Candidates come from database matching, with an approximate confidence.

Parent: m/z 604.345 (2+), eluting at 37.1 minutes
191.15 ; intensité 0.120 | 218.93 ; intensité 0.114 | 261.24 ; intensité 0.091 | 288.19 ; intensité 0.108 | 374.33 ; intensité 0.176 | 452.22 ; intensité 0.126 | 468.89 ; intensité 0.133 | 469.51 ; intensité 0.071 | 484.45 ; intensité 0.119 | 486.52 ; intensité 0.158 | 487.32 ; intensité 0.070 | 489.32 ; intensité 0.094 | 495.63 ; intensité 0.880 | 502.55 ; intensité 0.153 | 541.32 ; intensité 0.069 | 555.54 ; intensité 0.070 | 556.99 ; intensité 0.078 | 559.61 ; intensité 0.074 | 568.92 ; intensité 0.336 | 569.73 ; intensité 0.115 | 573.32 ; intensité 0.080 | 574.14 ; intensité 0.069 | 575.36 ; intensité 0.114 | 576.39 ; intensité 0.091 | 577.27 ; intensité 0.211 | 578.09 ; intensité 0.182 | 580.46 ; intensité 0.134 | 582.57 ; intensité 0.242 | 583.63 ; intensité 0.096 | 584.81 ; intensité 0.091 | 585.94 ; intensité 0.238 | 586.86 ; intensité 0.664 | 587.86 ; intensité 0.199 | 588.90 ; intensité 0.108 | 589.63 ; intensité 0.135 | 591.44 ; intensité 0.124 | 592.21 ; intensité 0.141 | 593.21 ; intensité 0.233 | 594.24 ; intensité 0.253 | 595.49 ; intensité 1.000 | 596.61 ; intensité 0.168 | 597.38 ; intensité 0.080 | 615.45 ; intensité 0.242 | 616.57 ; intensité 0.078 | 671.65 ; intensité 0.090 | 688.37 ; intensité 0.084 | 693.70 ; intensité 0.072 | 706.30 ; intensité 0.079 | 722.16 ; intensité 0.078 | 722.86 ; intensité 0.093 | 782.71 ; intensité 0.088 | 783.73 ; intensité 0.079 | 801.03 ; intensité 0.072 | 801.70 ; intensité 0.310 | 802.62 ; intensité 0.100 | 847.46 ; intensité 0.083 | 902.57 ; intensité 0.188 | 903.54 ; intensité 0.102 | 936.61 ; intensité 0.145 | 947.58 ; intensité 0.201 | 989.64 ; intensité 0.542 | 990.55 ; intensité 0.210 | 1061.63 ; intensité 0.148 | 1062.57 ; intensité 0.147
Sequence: AFSTWLKLNK - 99%
PTMs: none
Elemental formula: C58H90N14O14
Matched intensity: 49%
From protein: Moesin (Msn, P26041)
Taxon: Mus musculus
Measured neutral mass: 1206.675 Da
Fragment assignments:
a2 191.15
y2 261.24
b3-18 288.19
y3 374.33
y4-18 484.45
y8^2+ 495.63
y9^2+ 568.92
b5-18 575.36
b5 593.21
parent-18^2+ 595.49
y5 615.45
y5 isotope 616.57
b6-18 688.37
b6 706.30
y6 801.70
y6 isotope 802.62
y7 902.57
y7 isotope 903.54
b8 947.58
y8 989.64
y8 isotope 990.55
b9 1061.63

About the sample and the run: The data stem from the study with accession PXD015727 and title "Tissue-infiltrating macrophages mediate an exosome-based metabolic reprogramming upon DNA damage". The specimen is from Mus musculus. Recorded for this sample: run type: fraction series; material: bone marrow-derived macrophage conditioned medium; medium: serum-free medium; time: 24 hours culture; extract: SDS-PAGE gel slices, in-gel trypsin digest. Cleaved with trypsin. Data acquired on LTQ Orbitrap. Fragment m/z values are accurate only to about 0.5.